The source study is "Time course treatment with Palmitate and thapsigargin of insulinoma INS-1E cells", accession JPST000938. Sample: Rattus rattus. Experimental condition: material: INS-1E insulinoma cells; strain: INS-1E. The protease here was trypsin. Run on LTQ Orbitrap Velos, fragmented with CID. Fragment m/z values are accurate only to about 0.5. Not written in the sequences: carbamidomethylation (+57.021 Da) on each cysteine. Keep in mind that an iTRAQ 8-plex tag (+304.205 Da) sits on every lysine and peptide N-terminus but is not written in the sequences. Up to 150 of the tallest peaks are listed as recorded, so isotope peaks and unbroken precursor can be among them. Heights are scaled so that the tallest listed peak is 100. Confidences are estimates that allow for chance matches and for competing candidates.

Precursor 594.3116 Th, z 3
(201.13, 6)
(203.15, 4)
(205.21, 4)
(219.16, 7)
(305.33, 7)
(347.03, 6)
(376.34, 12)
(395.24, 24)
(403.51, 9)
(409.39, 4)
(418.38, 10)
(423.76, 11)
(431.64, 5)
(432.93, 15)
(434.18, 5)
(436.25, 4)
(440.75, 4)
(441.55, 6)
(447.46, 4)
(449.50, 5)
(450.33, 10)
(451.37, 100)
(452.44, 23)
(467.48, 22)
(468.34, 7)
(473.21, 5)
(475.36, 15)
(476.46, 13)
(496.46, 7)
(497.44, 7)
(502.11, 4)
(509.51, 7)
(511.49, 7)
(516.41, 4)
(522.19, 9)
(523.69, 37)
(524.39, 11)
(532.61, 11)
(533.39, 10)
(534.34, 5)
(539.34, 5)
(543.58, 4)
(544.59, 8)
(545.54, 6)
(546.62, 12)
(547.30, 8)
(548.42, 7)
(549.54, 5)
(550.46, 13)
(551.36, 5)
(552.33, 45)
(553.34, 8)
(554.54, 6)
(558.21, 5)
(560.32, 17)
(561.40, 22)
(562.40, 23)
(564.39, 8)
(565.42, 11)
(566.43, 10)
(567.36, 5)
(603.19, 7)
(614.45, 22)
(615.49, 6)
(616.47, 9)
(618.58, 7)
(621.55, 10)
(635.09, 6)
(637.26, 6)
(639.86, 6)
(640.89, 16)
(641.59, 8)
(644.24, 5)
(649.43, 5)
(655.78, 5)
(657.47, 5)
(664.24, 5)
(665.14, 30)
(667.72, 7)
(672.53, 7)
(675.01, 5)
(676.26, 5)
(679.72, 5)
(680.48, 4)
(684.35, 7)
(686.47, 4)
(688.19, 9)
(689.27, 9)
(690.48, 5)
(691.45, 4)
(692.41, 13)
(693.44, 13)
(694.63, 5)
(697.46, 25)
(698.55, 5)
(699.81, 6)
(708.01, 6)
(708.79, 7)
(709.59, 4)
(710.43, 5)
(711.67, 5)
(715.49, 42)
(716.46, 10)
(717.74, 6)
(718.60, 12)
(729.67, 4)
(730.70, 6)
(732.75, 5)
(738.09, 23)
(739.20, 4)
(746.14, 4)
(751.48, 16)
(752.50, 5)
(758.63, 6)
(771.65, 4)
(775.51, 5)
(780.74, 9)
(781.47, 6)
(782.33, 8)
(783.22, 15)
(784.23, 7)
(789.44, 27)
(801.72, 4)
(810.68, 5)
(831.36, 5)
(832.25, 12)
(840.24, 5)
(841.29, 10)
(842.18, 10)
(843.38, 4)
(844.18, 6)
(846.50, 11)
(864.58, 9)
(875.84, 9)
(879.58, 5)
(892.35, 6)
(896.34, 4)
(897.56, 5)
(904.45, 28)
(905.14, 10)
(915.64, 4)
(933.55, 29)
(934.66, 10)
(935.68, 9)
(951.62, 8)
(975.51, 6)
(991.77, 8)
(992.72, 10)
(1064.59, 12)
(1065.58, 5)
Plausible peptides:
1) FQLLEGPPESM[+15.9949]GR | 0.98
Modified residues: oxidation on M11
Chemical formula: C71[13C]7H125N20[15N]O24S
Calculated monoisotopic mass: 1779.9132 Da
Share of listed intensity explained: 13%
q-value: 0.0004
Protein: Rab GDP dissociation inhibitor alpha (Gdi1, P50398)
Precursor neutral mass: 1779.913 Da
Stretches of unproven order: Q2-L4, P8-R13
Fragment ions: y7++ 395.24 | y8++ 423.76 | a2 552.33 | b2-H2O 562.40 | y12++ 665.14 | y6 692.41 | y7 789.44 | y8 846.50 | y9 975.51 | b6 992.72